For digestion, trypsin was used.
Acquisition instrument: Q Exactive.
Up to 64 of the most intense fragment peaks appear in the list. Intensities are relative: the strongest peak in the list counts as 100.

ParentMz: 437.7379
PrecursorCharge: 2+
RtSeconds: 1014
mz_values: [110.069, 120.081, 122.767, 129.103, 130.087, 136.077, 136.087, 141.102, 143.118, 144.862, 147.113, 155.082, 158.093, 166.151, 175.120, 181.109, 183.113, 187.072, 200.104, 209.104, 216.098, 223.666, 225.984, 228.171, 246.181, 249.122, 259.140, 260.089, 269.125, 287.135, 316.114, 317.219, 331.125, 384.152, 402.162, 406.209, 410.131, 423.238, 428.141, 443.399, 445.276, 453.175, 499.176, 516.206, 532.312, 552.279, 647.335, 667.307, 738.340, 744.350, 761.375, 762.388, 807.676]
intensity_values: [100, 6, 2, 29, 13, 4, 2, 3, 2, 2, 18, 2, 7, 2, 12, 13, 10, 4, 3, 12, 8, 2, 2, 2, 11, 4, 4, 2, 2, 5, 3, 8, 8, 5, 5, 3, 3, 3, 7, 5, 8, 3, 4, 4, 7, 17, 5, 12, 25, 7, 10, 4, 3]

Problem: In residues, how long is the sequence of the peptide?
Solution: Length: 9 residues.

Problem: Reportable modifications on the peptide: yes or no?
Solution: No reportable modification.

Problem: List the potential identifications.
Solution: INDSGAAVK
Reliability: confident, 99%

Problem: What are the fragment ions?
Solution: 129.103 y1-H2O; 130.087 y1-NH3; 147.113 y1; 228.171 y2-H2O; 246.181 y2; 317.219 y3; 445.276 y5; 532.312 y6; 647.335 y7; 744.350 y8-NH3; 761.375 y8
Probable second peptide in the scan: HADEFTR, charge 2, m/z 438.21; its peaks: 175.120 y1; 209.104 b2; 423.238 y3; 453.175 b4; 552.279 y4; 667.307 y5; 738.340 y6